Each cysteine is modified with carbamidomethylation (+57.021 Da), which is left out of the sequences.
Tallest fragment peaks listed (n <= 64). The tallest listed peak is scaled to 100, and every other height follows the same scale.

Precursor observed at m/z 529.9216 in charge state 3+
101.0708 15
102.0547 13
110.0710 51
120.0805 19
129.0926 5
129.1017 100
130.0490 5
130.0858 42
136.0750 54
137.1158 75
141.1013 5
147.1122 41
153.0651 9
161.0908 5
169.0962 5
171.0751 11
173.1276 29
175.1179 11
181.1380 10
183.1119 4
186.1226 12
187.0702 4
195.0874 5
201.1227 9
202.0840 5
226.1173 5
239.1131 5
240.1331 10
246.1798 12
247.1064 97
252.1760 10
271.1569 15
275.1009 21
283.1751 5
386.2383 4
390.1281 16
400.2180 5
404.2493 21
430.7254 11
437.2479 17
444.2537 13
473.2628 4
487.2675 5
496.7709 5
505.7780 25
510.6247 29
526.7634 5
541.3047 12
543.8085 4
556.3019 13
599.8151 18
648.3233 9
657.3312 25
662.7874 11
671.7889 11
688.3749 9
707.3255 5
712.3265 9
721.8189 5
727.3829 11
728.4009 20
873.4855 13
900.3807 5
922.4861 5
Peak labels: 147.1122 = y1 +K; 246.1798 = y2 +V; 404.2493 = y4 +GT; 541.3047 = y5 +H; 271.1569 = y5(2+); 688.3749 = y6 +F; 873.4855 = y8 +GK; 437.2479 = y8(2+); 505.7780 = y9(2+) +H; 556.3019 = y10(2+) +T; 599.8151 = y11(2+) +S; 657.3312 = y12(2+) +D; 275.1009 = b2 +[Gln->pyro-Glu]-QY; 390.1281 = b3 +D; 900.3807 = b8; 671.7889 = b12(2+); 129.1017 = y1-H2O; 130.0858 = y1-NH3; 386.2383 = y4-H2O; 496.7709 = y9-H2O(2+); 648.3233 = y12-H2O(2+); 662.7874 = b12-H2O(2+); 712.3265 = b13-H2O(2+); 247.1064 = a2; 173.1276 = int(TV-CO); 183.1119 = int(TV-H2O); 186.1226 = int(GK); 195.0874 = int(HG); 201.1227 = int(TV); 239.1131 = int(TH); 101.0708 = immonium Q; 110.0710 = immonium H; 120.0805 = immonium F; 136.0750 = immonium Y
Candidate: [Gln->pyro-Glu]-QYDSTHGKFHGTVK (99%)
Modified residues: cyclisation to pyroglutamate on the N-terminus | Molecular formula: C71H102N20O22 | Theoretical neutral mass: 1586.7478 Da | Matched intensity: 71% | Backbone bonds with an ion: 10 of 13 | Residues the ladder does not order: Q1-Y2, G7-K8, G11-T12

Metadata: Sample: Homo sapiens. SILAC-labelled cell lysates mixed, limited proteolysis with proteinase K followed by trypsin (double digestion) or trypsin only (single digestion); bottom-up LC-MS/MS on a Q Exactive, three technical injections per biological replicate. The sample: material: cell lysate; method: SILAC, Q Exactive; silac pair: MCF-10A vs MCF-7. Fragmentation method: HCD.